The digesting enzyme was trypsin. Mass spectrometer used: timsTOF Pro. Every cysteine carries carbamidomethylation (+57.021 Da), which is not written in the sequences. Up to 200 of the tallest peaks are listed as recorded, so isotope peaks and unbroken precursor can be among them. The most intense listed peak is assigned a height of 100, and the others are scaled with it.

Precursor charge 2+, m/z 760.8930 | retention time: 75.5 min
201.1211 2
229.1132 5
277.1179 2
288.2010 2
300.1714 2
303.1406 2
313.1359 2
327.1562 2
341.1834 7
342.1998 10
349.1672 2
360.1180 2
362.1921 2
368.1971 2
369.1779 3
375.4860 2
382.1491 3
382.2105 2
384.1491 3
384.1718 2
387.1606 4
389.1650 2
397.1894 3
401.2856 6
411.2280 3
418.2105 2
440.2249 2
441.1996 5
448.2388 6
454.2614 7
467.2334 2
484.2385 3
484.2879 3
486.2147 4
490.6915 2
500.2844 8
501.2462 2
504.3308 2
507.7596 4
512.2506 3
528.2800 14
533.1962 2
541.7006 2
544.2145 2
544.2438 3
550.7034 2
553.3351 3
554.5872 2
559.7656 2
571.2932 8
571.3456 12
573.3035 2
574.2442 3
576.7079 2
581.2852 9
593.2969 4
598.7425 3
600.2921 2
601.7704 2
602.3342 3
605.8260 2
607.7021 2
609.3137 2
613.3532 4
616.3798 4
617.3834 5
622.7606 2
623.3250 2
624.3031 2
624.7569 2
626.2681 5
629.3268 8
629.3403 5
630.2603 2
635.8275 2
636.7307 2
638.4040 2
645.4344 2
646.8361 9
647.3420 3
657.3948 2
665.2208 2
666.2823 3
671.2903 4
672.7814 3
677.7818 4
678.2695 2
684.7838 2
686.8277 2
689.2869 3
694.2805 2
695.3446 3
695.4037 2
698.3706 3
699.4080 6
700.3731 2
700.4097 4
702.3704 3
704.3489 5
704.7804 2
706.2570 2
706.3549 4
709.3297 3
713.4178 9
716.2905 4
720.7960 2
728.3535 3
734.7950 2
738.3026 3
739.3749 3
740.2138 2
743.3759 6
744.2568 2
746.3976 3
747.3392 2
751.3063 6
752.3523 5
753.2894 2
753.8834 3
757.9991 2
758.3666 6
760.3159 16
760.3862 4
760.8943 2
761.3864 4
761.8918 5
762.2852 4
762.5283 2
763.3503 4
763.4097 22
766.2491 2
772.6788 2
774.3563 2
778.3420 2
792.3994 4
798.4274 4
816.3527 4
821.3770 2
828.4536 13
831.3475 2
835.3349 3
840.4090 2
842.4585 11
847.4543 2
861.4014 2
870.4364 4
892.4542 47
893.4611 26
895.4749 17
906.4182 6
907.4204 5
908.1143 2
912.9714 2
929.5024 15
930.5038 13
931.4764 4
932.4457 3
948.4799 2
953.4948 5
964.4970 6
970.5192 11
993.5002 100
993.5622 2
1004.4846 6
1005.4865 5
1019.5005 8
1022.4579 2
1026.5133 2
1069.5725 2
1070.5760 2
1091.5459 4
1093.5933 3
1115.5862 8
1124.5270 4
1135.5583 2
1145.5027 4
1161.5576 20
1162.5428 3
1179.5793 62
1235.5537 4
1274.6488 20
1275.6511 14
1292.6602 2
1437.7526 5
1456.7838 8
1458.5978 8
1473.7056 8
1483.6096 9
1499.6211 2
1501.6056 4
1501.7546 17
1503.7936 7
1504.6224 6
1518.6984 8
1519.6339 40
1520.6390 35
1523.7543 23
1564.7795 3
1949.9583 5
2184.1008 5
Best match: LDIWTEM(+15.99)NTLLR
Est. probability: 0.99
Close rivals: none close
Modifications: oxidation on M7
Formula: C67H109N17O21S
Bond coverage: 9 of 11
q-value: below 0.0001
Measured neutral mass: 1519.771 Da
Order not shown by the fragments: N8-T9, L11-R12
Fragment matches: 993.5002 = y8, 1179.5793 = y9, 892.4542 = y7, 893.4611 = y7 iso1, 763.4097 = y6, 1274.6488 = y10-H2O, 929.5024 = y8-CH4SO, 1275.6511 = y10-H2O iso1, 528.2800 = b4, 828.4536 = y7-CH4SO, 930.5038 = y8-CH4SO iso1, 342.1998 = b3, 581.2852 = y9-H2O 2+, 646.8361 = y10 2+, 1115.5862 = y9-CH4SO, 629.3268 = b5, 500.2844 = a4, 699.4080 = y6-CH4SO, 401.2856 = y3, 758.3666 = b6, 704.3489 = y11 2+, 616.3798 = y5, 700.4097 = y6-CH4SO iso1, 1162.5428 = y9-NH3, 695.3446 = y11-H2O 2+, 647.3420 = y10 2+ iso1, 1292.6602 = y10, 288.2010 = y2, 300.1714 = internal-IW, 382.2105 = y6 2+, 201.1211 = a2, 760.8943 = precursor 2+